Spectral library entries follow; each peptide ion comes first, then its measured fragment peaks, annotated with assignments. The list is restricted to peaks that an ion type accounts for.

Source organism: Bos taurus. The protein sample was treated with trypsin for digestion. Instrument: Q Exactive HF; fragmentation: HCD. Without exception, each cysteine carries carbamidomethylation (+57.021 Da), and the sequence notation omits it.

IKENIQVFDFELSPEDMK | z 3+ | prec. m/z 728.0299
120.081 ... 64.2 = imm. F
129.102 ... 19.2 = y1-H2O
147.113 ... 15.8 = y1
200.139 ... 9.5 = int NI-CO
201.123 ... 9.9 = int LS
215.139 ... 10.6 = int EL-CO
227.103 ... 20.6 = int PE
228.134 ... 8.4 = int NI
235.109 ... 15.6 = int FD-CO
243.134 ... 14.6 = int EL
263.103 ... 23.3 = int FD
277.119 ... 17.3 = int FE
278.153 ... 26.6 = y2
310.142 ... 9.1 = y5(2+)
342.130 ... 31.5 = int PED
393.181 ... 15.1 = y3
429.160 ... 15.2 = int SPED
485.279 ... 10.0 = b4
598.357 ... 14.8 = b5
619.273 ... 100.0 = y5
706.305 ... 78.7 = y6
709.389 ... 9.1 = b6-NH3
726.414 ... 25.7 = b6
819.390 ... 61.1 = y7
825.483 ... 25.2 = b7
930.421 ... 8.2 = y8-H2O
948.435 ... 27.0 = y8
1087.574 ... 29.9 = b9
1095.507 ... 17.0 = y9
1210.526 ... 18.0 = y10
1357.591 ... 8.3 = y11
1363.698 ... 8.6 = b11
Match probability: 98%

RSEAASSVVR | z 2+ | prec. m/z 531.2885
112.086 ... 7.9 = imm. R-NH3
157.109 ... 10.4 = y1-H2O
158.092 ... 8.6 = y1-NH3
175.119 ... 74.4 = y1
257.162 ... 16.3 = y2-NH3
373.182 ... 7.4 = b3
522.284 ... 24.9 = precursor-H2O(2+)
522.775 ... 100.0 = precursor-NH3(2+)
618.354 ... 5.1 = y6
671.315 ... 9.2 = b7-H2O
689.317 ... 14.6 = b7
689.391 ... 10.1 = y7
760.396 ... 19.3 = a8
771.366 ... 9.1 = b8-NH3
788.387 ... 35.8 = b8
818.431 ... 14.2 = y8
859.461 ... 22.9 = a9
887.460 ... 26.3 = b9
905.468 ... 33.1 = y9
Match probability: 99%

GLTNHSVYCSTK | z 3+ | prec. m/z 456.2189
110.071 ... 98.3 = imm. H
129.102 ... 88.6 = y1-H2O
130.086 ... 33.5 = y1-NH3
136.076 ... 54.0 = imm. Y
143.118 ... 100.0 = a2
147.113 ... 83.3 = y1
171.113 ... 22.4 = b2
244.165 ... 15.6 = a3
353.157 ... 16.0 = int TNH
491.224 ... 30.0 = y8(2+)
495.219 ... 24.2 = y4
590.260 ... 19.8 = y10-NH3(2+)
658.284 ... 30.6 = y5
844.383 ... 40.1 = y7
Match probability: 99%

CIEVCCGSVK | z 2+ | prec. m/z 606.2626
129.102 ... 13.7 = y1-H2O
133.043 ... 10.1 = a1
147.113 ... 14.4 = y1
246.127 ... 100.0 = a2
274.122 ... 19.0 = b2
403.163 ... 12.5 = b3
550.263 ... 15.2 = y5
710.295 ... 28.8 = y6
809.365 ... 18.4 = y7
920.400 ... 12.0 = y8-H2O
938.406 ... 52.2 = y8
Match probability: 99%